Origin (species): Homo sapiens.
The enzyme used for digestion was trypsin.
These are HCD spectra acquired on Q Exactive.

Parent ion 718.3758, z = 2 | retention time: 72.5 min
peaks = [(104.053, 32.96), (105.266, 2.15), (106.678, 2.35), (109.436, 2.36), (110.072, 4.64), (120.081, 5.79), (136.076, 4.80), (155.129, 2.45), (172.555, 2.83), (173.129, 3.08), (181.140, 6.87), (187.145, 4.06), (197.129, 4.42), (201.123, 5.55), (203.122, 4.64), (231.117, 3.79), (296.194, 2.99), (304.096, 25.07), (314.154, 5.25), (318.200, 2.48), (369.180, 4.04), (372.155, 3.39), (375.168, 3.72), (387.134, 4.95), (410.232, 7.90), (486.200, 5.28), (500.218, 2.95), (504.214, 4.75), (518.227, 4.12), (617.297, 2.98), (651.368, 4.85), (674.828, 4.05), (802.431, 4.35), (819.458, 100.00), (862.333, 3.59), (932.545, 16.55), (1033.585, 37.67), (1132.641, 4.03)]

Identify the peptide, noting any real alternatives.
GDMVTLPAGIYHR[+6.0201] [firm]

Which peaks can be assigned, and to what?
y7 = 819.458, y9 = 1033.585, Imm-M = 104.053, b3 = 304.096, y8 = 932.545, y7²⁺ = 410.232, y1 = 181.140, int VT = 201.123, b5-H2O = 486.200, y5 = 651.368, Imm-Y = 136.076, b5 = 504.214, Imm-H = 110.072, int MV-CO = 203.122, y7-NH3 = 802.431, int MV = 231.117, int VT-CO = 173.129, b6 = 617.297, y2 = 318.200